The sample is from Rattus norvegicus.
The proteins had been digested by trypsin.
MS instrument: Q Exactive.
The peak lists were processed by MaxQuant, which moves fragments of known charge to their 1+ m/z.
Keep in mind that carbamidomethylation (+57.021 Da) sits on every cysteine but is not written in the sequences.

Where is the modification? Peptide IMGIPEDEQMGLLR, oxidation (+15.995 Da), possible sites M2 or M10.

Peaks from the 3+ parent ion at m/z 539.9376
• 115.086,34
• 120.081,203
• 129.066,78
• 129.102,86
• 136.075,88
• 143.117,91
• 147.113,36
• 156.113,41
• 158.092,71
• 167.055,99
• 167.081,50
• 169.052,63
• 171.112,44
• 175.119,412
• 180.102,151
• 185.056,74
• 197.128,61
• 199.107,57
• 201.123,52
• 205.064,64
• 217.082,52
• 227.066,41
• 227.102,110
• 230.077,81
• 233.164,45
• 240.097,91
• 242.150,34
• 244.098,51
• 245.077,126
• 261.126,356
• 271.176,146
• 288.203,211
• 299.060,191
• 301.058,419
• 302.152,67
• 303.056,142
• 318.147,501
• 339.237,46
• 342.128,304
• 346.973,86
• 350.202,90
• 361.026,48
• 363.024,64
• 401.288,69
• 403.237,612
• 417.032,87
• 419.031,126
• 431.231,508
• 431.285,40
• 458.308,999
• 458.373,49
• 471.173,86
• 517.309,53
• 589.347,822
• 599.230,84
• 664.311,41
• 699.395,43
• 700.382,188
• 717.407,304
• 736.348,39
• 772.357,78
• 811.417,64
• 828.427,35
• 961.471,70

The ions b3 at 318.147, b4 at 431.231 and y5 at 589.347 fit M2 and not M10. Position of the modification: M2. Written out: IM[+15.9949]GIPEDEQMGLLR.

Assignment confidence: 99%
Labelled peaks: 175.119 (y1); 288.203 (y2); 401.288 (y3); 458.308 (y4); 589.347 (y5); 717.407 (y6); 961.471 (y8); 261.126 (b2); 318.147 (b3); 431.231 (b4); 772.357 (b7); 158.092 (y1-NH3); 271.176 (y2-NH3); 700.382 (y6-NH3); 197.128 (b2-CH4SO); 403.237 (a4); 143.117 (GI-CO internal); 171.112 (GI internal); 199.107 (PE-CO internal); 205.064 (M[+15.9949]G internal); 217.082 (ED-CO internal); 227.066 (ED-H2O internal); 227.102 (PE internal); 245.077 (ED internal); 302.152 (MGL internal); 342.128 (PED internal); 471.173 (PEDE internal); 599.230 (PEDEQ internal)